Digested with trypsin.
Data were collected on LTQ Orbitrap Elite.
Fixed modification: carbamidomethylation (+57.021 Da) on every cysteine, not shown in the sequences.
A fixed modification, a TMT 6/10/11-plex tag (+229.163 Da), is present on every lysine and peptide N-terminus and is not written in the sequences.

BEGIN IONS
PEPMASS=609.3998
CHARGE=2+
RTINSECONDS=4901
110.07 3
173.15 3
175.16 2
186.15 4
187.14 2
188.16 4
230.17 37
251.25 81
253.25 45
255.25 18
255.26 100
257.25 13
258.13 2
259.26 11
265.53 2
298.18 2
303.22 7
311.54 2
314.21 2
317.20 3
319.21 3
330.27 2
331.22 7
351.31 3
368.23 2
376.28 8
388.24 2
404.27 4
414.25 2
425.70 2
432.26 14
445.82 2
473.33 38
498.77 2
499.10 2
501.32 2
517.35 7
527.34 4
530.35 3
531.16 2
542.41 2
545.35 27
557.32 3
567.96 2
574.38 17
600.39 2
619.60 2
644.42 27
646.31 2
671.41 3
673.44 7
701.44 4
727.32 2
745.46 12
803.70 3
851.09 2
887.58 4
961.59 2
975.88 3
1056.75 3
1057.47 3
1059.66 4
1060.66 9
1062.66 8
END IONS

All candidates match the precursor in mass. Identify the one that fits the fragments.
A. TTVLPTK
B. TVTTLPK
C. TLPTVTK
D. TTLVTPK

D = TTLVTPK. Matched b and y ion counts: 6 for A, 5 for B, 3 for C and 10 for D.

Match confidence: almost certain
What each peak is: whole tag at 230.17, int VTP at 298.18, a1+ at 303.22, int TLV at 314.21, b1+ at 331.22, y1+ at 376.28, a2+ at 404.27, b2-H2O+ at 414.25, b2+ at 432.26, y2+ at 473.33, a3+ at 517.35, b3-H2O+ at 527.34, b3+ at 545.35, y3+ at 574.38, prec-H2O++ at 600.39, b4+ at 644.42, y4+ at 673.44, b5+ at 745.46, y6+ at 887.58